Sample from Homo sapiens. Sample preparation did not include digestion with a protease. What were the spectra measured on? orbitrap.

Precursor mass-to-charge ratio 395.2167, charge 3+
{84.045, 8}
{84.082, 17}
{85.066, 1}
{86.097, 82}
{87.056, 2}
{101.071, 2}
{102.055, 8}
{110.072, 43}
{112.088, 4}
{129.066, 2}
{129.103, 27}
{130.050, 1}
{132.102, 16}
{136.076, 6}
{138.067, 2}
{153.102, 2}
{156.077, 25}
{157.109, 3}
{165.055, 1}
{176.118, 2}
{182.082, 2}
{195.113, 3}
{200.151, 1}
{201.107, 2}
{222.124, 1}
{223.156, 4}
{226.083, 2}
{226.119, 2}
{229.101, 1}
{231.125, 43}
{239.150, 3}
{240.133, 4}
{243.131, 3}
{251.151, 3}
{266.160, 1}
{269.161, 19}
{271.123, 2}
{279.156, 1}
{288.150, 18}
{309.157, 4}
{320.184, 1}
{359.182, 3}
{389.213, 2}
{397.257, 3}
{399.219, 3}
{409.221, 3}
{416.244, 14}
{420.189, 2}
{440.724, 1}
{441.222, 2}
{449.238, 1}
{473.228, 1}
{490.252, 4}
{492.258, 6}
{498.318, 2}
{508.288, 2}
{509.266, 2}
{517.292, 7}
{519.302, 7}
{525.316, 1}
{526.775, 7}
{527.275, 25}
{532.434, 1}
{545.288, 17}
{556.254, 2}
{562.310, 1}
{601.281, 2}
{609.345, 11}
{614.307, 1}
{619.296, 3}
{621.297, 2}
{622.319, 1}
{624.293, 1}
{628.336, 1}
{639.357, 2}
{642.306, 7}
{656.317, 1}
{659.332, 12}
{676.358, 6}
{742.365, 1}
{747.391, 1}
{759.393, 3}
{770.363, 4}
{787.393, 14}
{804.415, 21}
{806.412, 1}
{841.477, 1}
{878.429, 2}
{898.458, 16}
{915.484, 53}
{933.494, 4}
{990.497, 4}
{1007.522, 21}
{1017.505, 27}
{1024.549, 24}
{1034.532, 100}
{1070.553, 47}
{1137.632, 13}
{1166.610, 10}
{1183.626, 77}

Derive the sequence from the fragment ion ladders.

Since the precursor at m/z 395.2167 has charge 3+, its neutral mass is 1182.628 Da.

Reading from the C-terminal end, the y series starts at water plus a proton (19.018):
y1 132.102: +113.084 = L/I
y2 269.161: +137.059 = H
y3 397.257: +128.096 = K
y4 525.316: +128.059 = Q
y5 639.357: +114.041 = N
Intact peptide (MH+) less the final y ion: 544.28 = a stretch that the mass alone does not identify

b series (read from the N-terminus; start 1.007, a proton):
b2 288.150: +287.143 = maybe M + R, or T + W; order not shown
b3 416.244: +128.094 = K
b4 545.288: +129.044 = E
b5 659.332: +114.044 = N
b6 787.393: +128.061 = Q
b7 915.484: +128.091 = K
Subtract the last b ion from the whole peptide (MH+, less water): 250.14 = maybe H + L/I; order not shown

Result: (287.143 Da)KENQKHL, incomplete where a mass is shown. Leu and Ile weigh the same, so both are written L.

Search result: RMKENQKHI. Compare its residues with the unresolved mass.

RM accounts for the 287.143 gap (calc. 287.142).
The peptide's calculated mass is 1182.629 Da.

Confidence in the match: 99%
Labelled peaks: immonium E-18 (84.045) | immonium K-17 (84.082) | immonium L/I (86.097) | immonium N (87.056) | immonium Q (101.071) | immonium E (102.055) | immonium H (110.072) | immonium R-17 (112.088) | y(1) (132.102) | y(2)-18 (251.151) | internal KH (266.160) | y(2) (269.161) | b(2)-17 (271.123) | b(2) (288.150) | y(5)(2+) (320.184) | precursor-18(3+) (389.213) | y(3) (397.257) | b(3)-17 (399.219) | b(3) (416.244) | b(7)-18(2+) (449.238) | y(4)-17 (508.288) | a(4) (517.292) | y(4) (525.316) | b(8)(2+) (526.775) | b(4)-18 (527.275) | b(4) (545.288) | y(5) (639.357) | b(5)-17 (642.306) | b(5) (659.332) | a(6) (759.393) | b(6)-17 (770.363) | b(6) (787.393) | b(7)-17 (898.458) | b(7) (915.484) | b(8)-18 (1034.532)